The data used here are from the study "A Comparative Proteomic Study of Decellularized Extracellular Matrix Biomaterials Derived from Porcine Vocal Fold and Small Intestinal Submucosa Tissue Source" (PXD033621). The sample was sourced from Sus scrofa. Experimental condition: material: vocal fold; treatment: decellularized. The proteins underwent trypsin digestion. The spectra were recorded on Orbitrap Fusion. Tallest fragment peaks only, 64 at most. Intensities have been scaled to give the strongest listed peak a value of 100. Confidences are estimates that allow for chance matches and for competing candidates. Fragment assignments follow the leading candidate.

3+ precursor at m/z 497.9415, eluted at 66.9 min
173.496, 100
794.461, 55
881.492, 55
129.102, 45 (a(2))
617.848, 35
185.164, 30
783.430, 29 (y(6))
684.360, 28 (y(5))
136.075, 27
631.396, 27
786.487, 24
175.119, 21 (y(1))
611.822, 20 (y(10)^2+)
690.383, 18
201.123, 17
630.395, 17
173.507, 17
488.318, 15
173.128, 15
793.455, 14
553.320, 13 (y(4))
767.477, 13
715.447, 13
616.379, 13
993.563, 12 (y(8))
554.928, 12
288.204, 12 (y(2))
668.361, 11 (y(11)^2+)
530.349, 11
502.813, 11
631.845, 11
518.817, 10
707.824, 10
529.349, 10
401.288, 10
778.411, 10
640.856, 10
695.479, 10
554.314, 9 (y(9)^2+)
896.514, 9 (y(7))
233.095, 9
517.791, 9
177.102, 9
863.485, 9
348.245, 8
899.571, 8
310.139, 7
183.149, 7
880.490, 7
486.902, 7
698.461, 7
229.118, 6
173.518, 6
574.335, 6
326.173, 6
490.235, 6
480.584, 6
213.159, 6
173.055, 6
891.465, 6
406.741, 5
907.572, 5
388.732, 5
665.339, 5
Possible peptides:
1. GVIDNPLVMHQLR | very strong
Mods: none
Formula: C65H110N20O18S
Calculated mass: 1490.8028 Da
Error: -0.1 ppm
Matched intensity: 21%
Cleavages seen: 10 of 12
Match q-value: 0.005
Neutral mass: 1490.803 Da
Peptide ends: one end was not made by the enzyme
Order taken from the database: G1-V2, H10-Q11